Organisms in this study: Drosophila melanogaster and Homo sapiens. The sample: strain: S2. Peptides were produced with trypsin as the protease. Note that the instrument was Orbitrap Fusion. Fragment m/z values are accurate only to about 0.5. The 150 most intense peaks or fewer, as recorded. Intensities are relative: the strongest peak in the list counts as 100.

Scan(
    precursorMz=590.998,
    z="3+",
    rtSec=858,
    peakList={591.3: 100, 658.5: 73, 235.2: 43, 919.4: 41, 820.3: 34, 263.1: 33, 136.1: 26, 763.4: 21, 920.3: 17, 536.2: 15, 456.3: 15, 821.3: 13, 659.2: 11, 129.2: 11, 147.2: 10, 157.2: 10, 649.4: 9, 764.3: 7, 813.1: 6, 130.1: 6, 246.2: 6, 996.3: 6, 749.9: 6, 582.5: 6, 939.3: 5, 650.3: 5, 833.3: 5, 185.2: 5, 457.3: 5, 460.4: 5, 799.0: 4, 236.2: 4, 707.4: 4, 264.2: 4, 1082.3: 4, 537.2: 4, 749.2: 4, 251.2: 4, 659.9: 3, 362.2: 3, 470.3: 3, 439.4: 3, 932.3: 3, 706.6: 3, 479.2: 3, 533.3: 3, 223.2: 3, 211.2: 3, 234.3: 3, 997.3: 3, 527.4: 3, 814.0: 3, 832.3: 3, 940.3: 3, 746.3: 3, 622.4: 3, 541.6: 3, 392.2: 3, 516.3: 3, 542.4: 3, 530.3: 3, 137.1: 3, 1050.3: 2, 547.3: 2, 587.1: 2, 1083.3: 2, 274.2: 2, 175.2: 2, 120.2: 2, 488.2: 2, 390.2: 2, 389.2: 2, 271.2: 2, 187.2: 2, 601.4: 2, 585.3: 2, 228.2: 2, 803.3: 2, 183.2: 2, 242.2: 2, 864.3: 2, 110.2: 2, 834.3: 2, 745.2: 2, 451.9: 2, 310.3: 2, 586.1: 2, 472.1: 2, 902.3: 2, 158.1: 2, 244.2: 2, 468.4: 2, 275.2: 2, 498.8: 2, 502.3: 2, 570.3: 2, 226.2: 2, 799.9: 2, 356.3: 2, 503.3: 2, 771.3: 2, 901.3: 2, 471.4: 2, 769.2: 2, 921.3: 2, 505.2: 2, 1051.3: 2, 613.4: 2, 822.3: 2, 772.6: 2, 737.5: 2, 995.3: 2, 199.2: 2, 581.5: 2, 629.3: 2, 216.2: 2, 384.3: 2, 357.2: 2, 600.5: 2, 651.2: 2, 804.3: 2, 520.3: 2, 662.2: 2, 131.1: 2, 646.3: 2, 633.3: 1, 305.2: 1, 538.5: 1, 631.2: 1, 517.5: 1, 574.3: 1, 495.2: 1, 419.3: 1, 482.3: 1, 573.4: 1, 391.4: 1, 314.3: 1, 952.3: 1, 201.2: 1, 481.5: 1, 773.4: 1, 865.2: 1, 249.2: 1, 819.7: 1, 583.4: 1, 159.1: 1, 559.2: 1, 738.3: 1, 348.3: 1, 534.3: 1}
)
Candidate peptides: {"RHPRPPPTNFDPLVK": "99%"}
Modified residues: none; Formula: C81H127N25O20; Monoisotopic mass: 1769.9689 Da; Precursor neutral mass: 1769.972 Da; Residues the ladder does not order: R1-R4, P5-D11, P12-L13
Fragment matches: 147.2 y1, 246.2 y2, 456.3 y4, 547.3 b4, 658.5 b11++, 763.4 b13++, 813.1 b14++, 649.4 b11-H2O++, 129.2 a1 or y1-H2O, 457.3 y4 13C